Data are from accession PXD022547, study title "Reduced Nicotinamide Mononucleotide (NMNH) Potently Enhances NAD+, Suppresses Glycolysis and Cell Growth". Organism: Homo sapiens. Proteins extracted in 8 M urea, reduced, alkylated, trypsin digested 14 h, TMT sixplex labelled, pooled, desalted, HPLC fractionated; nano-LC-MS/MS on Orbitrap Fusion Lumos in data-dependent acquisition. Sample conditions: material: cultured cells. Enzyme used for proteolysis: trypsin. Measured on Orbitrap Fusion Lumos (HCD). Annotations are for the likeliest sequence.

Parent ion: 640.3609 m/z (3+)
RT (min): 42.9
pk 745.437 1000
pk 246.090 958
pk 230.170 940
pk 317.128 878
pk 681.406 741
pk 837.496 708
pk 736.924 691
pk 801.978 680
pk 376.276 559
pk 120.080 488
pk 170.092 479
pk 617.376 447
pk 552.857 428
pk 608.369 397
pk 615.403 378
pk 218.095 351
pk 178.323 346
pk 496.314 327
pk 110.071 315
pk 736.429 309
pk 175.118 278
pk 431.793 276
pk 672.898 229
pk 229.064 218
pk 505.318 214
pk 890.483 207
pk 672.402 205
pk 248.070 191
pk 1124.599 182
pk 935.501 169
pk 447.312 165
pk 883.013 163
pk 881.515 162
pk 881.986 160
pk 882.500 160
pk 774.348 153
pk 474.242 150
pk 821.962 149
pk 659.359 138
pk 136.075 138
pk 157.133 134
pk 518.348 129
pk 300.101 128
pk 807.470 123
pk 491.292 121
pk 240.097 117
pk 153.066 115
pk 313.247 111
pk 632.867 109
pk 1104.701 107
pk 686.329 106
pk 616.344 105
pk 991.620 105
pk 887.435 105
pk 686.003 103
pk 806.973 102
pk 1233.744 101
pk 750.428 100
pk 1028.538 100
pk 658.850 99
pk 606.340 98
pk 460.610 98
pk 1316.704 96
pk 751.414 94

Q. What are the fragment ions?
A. {"y8++": 745.437, "b2": 246.090, "cleaved tag": 230.170, "b3": 317.128, "y7++": 681.406, "y10++": 837.496, "y8-NH3++": 736.924, "y9++": 801.978, "y1": 376.276, "y6++": 617.376, "y5++": 552.857, "y6-H2O++": 608.369, "a2": 218.095, "y4++": 496.314, "y8-H2O++": 736.429, "y3++": 431.793, "y7-NH3++": 672.898, "b2-NH3": 229.064, "y2": 505.318, "y7-H2O++": 672.402, "b3-NH3": 300.101, "y5": 1104.701, "b6": 686.329, "y4": 991.620, "y6": 1233.744}

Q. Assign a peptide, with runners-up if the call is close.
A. NMAIQQELEK(tmt)EK(tmt) (prob. 0.99)